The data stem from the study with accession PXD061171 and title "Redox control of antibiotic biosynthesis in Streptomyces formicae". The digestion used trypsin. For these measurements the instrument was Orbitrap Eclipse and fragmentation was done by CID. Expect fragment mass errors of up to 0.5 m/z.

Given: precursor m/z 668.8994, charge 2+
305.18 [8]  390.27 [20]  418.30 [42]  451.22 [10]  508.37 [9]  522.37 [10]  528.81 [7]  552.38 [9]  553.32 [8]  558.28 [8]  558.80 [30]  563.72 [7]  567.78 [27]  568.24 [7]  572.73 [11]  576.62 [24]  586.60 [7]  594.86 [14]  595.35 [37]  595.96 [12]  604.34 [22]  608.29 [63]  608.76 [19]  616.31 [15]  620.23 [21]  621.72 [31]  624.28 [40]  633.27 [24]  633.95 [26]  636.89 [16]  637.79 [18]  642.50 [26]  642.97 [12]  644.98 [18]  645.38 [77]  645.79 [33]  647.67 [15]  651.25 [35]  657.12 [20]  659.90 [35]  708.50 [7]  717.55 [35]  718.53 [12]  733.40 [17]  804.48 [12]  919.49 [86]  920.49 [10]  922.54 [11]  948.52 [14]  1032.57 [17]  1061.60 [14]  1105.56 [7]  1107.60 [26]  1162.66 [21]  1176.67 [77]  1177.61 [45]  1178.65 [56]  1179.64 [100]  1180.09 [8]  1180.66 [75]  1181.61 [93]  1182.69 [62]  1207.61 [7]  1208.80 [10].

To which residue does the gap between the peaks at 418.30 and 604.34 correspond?
A residue mass of 186.08, that of tryptophan (W), matches the observed gap of 186.04.

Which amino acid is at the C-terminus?
Arginine [R].

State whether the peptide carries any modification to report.
Reportable modification: yes; a TMTpro tag on the N-terminus.

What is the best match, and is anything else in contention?
(+304.21)-LWLSGSLTR
Confidence: very strong, 99%

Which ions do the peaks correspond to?
a1 at 390.27; b1 at 418.30; b2-H2O at 586.60; b2 at 604.34; y6 at 620.23; precursor-H2O²⁺ at 659.90; b3 at 717.55; b3 13C at 718.53; y7 at 733.40; b4 at 804.48; y8 at 919.49; y8 13C at 920.49; b6 at 948.52; b7 at 1061.60; b8 at 1162.66

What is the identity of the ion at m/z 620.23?
Peak at m/z 620.23, assigned y6: the last 6 residues (SGSLTR), charge 1+.

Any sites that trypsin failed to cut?
None were missed.

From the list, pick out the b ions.
b1, b2, b3, b4, b6, b7 and b8.